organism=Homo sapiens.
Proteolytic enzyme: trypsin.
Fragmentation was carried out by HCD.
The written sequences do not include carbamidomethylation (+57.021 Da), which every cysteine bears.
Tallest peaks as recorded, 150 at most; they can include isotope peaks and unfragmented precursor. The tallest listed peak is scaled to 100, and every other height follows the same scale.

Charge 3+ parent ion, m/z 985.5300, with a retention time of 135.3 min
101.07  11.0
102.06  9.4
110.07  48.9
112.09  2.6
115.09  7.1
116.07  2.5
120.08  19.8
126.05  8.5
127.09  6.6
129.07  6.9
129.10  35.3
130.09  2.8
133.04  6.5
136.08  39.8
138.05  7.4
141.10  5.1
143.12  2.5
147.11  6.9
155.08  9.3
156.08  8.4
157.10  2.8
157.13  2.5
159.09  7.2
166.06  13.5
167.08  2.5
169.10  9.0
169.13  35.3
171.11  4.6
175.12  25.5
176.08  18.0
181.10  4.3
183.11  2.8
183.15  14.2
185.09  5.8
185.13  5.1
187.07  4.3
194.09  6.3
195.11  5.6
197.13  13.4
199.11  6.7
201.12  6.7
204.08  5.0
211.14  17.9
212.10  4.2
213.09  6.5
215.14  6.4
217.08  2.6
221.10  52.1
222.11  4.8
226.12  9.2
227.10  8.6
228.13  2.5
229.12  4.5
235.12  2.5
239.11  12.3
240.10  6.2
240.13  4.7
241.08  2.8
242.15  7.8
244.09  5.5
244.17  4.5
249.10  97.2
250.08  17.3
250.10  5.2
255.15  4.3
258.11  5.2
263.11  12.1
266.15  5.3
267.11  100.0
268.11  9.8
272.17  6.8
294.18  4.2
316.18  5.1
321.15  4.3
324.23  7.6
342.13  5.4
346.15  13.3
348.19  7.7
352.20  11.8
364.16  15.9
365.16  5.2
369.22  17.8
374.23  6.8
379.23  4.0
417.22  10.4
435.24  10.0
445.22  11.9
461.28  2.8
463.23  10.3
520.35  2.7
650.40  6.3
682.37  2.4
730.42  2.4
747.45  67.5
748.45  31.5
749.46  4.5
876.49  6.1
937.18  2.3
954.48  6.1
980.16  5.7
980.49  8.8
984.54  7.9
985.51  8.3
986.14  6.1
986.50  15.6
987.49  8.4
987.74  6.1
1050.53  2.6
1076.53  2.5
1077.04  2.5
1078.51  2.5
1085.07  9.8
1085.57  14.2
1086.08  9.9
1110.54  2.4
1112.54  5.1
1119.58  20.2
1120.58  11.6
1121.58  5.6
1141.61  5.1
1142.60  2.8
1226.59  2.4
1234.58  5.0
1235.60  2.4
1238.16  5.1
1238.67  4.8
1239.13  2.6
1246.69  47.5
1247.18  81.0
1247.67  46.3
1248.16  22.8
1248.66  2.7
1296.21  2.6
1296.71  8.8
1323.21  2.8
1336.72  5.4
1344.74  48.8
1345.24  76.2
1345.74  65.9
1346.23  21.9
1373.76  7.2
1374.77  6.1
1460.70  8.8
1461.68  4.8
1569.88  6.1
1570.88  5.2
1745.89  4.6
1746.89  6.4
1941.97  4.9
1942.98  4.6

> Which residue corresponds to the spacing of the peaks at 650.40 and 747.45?
With a residue mass of 97.05, proline (P) matches the gap of 97.05.

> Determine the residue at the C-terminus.
Arginine, written R.

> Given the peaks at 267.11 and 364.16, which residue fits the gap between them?
The gap is 97.05, which matches proline (P), residue mass 97.05.

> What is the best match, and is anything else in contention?
EHPVPLLPIRQTLPEDNEEPPALPPR, confident, 99%

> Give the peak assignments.
101.07: immonium Q
102.06: a1
110.07: immonium H
112.09: immonium R-NH3
141.10: int PA-CO
157.13: int AL-CO
169.10: int PA
169.13: int PV-CO
175.12: y1
183.15: int PL-CO
185.13: int AL
195.11: int PP
197.13: int PV
199.11: int PE-CO
211.14: int PL
215.14: int TL
227.10: int PE
235.12: int HP
239.11: a2
244.09: int NE
249.10: b2-H2O
250.10: b2-H2O 13C
255.15: y2-NH3
266.15: int PPA
267.11: b2
268.11: b2 13C
272.17: y2
294.18: int PVP
324.23: int PLL
342.13: int PED
346.15: b3-H2O
352.20: y3-NH3
364.16: b3
365.16: b3 13C
369.22: y3
374.23: y7²⁺
379.23: int PPAL
435.24: a4
445.22: b4-H2O
463.23: b4
520.35: int PVPLL
650.40: y6
730.42: y7-NH3
747.45: y7
748.45: y7 13C
749.46: y7 13C2
876.49: y8
1085.07: y19²⁺
1085.57: y19²⁺ 13C
1086.08: y19²⁺ 13C2
1119.58: y10
1120.58: y10 13C
1141.61: y20²⁺
1238.16: y22-NH3²⁺
1238.67: y22-NH3²⁺ 13C
1246.69: y22²⁺
1296.21: y23²⁺
1344.74: y24²⁺
1345.24: y24²⁺ 13C
1345.74: y24²⁺ 13C2
1346.23: y24²⁺ 13C3
1460.70: y13
1941.97: y17-NH3
1942.98: y17-NH3 13C

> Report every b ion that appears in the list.
b2, b3 and b4.

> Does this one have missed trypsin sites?
Missed sites: 1, after R10.